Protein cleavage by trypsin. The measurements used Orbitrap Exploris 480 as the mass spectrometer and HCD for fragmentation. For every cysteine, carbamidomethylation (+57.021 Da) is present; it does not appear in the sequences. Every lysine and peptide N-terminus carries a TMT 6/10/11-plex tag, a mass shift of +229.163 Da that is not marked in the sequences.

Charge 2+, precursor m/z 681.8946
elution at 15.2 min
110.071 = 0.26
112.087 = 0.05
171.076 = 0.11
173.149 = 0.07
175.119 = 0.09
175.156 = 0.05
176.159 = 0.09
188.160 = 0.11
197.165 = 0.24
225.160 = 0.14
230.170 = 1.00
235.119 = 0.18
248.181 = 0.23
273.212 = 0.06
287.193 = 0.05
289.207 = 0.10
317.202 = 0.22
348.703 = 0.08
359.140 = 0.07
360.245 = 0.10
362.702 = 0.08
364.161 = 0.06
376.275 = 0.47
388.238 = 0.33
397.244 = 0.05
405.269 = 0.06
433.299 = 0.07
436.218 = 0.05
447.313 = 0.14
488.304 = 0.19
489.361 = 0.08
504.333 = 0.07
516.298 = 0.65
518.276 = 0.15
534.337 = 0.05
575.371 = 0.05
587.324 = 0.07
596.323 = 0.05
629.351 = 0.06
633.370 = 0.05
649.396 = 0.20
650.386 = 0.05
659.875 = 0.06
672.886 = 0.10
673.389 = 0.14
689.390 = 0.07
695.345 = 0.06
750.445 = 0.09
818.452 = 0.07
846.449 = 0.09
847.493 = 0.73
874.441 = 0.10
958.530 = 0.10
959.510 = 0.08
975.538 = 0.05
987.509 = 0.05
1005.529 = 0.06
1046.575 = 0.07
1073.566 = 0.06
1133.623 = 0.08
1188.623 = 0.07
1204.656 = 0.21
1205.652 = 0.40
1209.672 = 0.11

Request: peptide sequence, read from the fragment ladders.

A neutral mass of 1361.775 Da follows from the precursor at m/z 681.8946 with charge 2+.

Starting from water plus a proton (19.018), the y series reads from the C-terminus:
y1 376.275: +357.257 = K(+229.16)
y2 489.361: +113.086 = L/I
y3 649.396: +160.035 = C(+57.02)
y4 750.445: +101.049 = T
y5 847.493: +97.048 = P
y6 975.538: +128.045 = Q
y7 1046.575: +71.037 = A
Between the last y ion and the whole peptide (MH+): 316.21 = S with the terminal +229.16

b series, read from the N-terminus, starting from a proton (1.007):
b1 317.202: +316.195 = S with the terminal +229.16
b2 388.238: +71.036 = A
b3 516.298: +128.060 = Q
b? 874.441: +358.143 = a gap of unknown composition
b? 987.509: +113.068 = L/I
Last b ion to MH+ minus water: 357.26 = K(+229.16)

Match = SAQPTCIK, mass (calc.) = 1361.774 Da. The steps do not tell L from I, so the letters chosen there are not shown by the ladders.

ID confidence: 0.99
Peaks accounted for:
- 230.170: cleaved tag
- 847.493: y5
- 516.298: b3
- 376.275: y1
- 388.238: b2
- 317.202: b1
- 649.396: y3
- 488.304: a3
- 673.389: prec-NH3 2+
- 360.245: a2
- 289.207: a1
- 958.530: y6-NH3
- 874.441: b6
- 672.886: prec-H2O 2+
- 750.445: y4
- 489.361: y2
- 1046.575: y7
- 359.140: PTC internal
- 987.509: b7
- 975.538: y6
- 596.323: b4-NH3